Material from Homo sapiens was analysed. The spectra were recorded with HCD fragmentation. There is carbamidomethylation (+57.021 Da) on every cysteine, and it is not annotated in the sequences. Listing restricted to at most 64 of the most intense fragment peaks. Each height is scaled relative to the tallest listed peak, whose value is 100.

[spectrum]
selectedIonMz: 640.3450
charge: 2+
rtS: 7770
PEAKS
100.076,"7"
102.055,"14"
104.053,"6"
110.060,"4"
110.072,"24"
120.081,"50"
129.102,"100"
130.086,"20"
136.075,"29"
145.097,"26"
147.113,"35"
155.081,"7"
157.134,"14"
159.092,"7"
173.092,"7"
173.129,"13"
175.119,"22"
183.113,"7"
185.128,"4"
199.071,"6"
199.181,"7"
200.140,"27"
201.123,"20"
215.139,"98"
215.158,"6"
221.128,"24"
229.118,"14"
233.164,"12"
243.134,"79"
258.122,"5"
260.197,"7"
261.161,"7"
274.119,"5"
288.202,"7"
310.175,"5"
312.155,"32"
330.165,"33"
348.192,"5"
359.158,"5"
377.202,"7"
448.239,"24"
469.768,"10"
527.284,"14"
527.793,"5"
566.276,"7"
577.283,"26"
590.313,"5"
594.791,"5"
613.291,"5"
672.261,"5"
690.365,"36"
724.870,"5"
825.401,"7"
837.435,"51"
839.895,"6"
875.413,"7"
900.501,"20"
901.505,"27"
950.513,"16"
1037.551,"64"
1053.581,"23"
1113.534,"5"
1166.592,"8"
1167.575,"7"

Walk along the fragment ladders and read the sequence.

The neutral mass of the precursor (m/z 640.3450, 2+) is 1278.675 Da.

y ions in order from the C-terminus, measured from water plus a proton (19.018):
y1 147.113: +128.095 = K
y3 377.202: +230.089 = a mass that would fit E + T, or M + V
y4 448.239: +71.037 = A
y5 577.283: +129.044 = E
y6 690.365: +113.082 = L/I
y7 837.435: +147.070 = F
y8 950.513: +113.078 = L/I
y9 1037.551: +87.038 = S
y10 1166.592: +129.041 = E
MH+ minus the last y ion: 113.09 = L/I

Stepping through the b ions from the N-terminus, beginning from a proton (1.007):
b2 243.134: +242.127 = a mass that would fit E + L/I, or K + N
b3 330.165: +87.031 = S
b5 590.313: +260.148 = a mass that would fit F + L/I

Combined: LESLFLEA[230.089 Da]K. These steps give only the mass of each gap. L stands for leucine or isoleucine, which have the same mass.

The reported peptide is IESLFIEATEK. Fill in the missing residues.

TE accounts for the 230.089 gap (calc. 230.090).
Total: 1278.671 Da calculated, 1278.675 Da from the precursor.

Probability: 0.99
What each peak is: immonium E at 102.055 | immonium F at 120.081 | y1-H2O at 129.102 | y1-NH3 at 130.086 | int. AT-CO at 145.097 | y1 at 147.113 | int. AT-H2O at 155.081 | int. AT at 173.092 | int. SL-CO at 173.129 | int. SL-H2O at 183.113 | int. SL at 201.123 | a2 at 215.139 | int. LF-CO at 233.164 | b2 at 243.134 | int. LF at 261.161 | b3-H2O at 312.155 | b3 at 330.165 | int. SLF at 348.192 | y3 at 377.202 | y4 at 448.239 | y5 at 577.283 | b5 at 590.313 | y6 at 690.365 | y7 at 837.435 | y8 at 950.513 | y9 at 1037.551 | y10 at 1166.592